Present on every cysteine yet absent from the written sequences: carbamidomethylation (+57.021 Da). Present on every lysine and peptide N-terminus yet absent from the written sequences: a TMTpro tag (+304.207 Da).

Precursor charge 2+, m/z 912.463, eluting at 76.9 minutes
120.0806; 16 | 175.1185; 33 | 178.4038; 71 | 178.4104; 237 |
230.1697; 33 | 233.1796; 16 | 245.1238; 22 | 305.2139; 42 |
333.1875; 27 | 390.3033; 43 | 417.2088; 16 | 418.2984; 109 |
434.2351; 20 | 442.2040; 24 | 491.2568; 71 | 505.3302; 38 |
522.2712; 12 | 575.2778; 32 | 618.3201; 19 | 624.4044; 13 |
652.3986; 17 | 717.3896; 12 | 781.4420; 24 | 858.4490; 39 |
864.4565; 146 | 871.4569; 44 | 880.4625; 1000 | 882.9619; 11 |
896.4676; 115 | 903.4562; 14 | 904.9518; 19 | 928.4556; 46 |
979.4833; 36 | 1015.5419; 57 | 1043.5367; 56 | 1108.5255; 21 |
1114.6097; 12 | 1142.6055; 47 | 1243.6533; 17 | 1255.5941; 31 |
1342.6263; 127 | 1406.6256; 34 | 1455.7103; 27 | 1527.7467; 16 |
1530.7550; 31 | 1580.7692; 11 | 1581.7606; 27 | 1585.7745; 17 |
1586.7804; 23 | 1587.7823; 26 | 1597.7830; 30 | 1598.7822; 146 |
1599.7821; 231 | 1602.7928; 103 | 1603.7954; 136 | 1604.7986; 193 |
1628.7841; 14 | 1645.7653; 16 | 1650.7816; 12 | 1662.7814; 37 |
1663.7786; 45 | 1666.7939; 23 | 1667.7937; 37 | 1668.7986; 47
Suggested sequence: LSFEDFVTM[+15.9949]TASR, 99%
Mods: oxidation on M9
Share of listed intensity explained: 54%
Bonds covered: 11 of 12
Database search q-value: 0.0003
Organism: Homo sapiens
Precursor neutral mass: 1822.911 Da
Peak identities: y1 = 175.12; y3 = 333.19; y4 = 434.24; y8 = 928.46; y12 = 1406.63; b1 = 418.30; b2 = 505.33; b3 = 652.40; b4 = 781.44; b5 = 896.47; b6 = 1043.54; b7 = 1142.61; b8 = 1243.65; y2-NH3 = 245.12; y4-NH3 = 417.21; y6-CH4SO = 618.32; y7-CH4SO = 717.39; y8-CH4SO = 864.46; y9-CH4SO = 979.48; y10-CH4SO = 1108.53; y11-CH4SO = 1255.59; y12-CH4SO = 1342.63; a1 = 390.30; a3 = 624.40; a6 = 1015.54; a7 = 1114.61; prec-CH4SO++ = 880.46; prec-H2O++ = 903.46; F immonium = 120.08; tag ion = 305.21

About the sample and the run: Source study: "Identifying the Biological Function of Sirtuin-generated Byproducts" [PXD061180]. Species: Homo sapiens. Conditions of this sample: strain: HCT116; material: cell lysate; extract: soluble fraction after 48-58 °C heat gradient; multiplexed treatments: water control, O-acetyl-ADP-ribose, ADP-ribose, nicotinamide, NAD, AMP (1 mM each). Proteins were digested with trypsin. Peptides were fragmented with HCD and the spectra were recorded on Orbitrap Fusion Lumos.